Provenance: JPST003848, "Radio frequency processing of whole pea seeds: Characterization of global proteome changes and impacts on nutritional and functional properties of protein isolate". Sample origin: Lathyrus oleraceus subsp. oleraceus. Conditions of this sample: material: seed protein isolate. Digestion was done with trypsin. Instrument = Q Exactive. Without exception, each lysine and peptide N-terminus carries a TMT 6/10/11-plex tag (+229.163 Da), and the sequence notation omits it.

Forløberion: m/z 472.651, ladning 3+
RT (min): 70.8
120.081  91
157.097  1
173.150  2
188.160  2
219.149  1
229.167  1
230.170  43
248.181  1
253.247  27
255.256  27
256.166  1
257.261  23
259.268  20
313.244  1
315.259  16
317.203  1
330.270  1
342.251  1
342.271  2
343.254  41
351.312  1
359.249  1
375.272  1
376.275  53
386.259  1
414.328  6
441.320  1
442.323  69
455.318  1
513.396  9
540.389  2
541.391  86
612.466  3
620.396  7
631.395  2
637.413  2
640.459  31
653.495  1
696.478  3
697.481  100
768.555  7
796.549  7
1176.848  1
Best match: IVVVGVFPK
Posterior probability: 0.99
Other candidates: nothing close
Modified residues: only the fixed ones
Elemental formula: C64[13C]8H120N12[15N]2O14
Calculated mass: 1414.9318 Da
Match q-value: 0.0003
Source protein: Protein disulfide-isomerase (KIW84_052612, A0A9D4WP68)
Protein positions: 163-171
Fragment matches:
120.081  91 immonium F
157.097  1 VG internal
173.150  2 ?
188.160  2 ?
219.149  1 ?
229.167  1 ?
230.170  43 whole tag
248.181  1 ?
253.247  27 ?
255.256  27 ?
256.166  1 VVG internal
257.261  23 ?
259.268  20 ?
313.244  1 ?
315.259  16 a1
317.203  1 ?
330.270  1 ?
342.251  1 ?
342.271  2 ?
343.254  41 b1
351.312  1 ?
359.249  1 y1-NH3
375.272  1 ?
376.275  53 y1
386.259  1 ?
414.328  6 a2
441.320  1 ?
442.323  69 b2
455.318  1 y2-H2O
513.396  9 a3
540.389  2 ?
541.391  86 b3
612.466  3 a4
620.396  7 y3
631.395  2 ?
637.413  2 ?
640.459  31 b4
653.495  1 ?
696.478  3 ?
697.481  100 b5
768.555  7 a6
796.549  7 b6
1176.848  1 ?